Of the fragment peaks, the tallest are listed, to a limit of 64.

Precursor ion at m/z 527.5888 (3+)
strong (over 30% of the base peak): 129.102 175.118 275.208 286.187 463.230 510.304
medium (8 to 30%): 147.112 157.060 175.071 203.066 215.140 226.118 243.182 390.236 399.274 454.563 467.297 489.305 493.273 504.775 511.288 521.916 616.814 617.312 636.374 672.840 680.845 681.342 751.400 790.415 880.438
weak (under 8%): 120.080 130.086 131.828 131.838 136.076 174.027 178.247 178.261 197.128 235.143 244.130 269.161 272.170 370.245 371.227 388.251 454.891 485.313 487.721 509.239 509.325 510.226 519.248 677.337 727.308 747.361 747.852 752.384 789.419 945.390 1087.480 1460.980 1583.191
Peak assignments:
120.080 imm F
129.102 y1-H2O
130.086 y1-NH3
147.112 y1
175.071 a2
203.066 b2
275.208 y2
390.236 y3
489.305 y4
504.775 y8^2+
521.916 precursor-NH3^3+
616.814 y10-H2O^2+
617.312 y10-NH3^2+
636.374 y5
680.845 y11-H2O^2+
681.342 y11-NH3^2+
747.361 y12^2+
751.400 y6
880.438 y7
945.390 b8
Top hit: SDQQNKEDFVDKK
Probability: 0.99
Modifications: none
Elemental formula: C66H105N19O26
Calculated monoisotopic mass: 1579.7478 Da
Bond coverage: 10 of 12
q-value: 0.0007
Precursor neutral mass: 1579.745 Da
Stretches of unproven order: Q3-N5

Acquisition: Recorded for this sample: organism: Saccharomyces cerevisiae. enzyme=trypsin. Fragmented by HCD.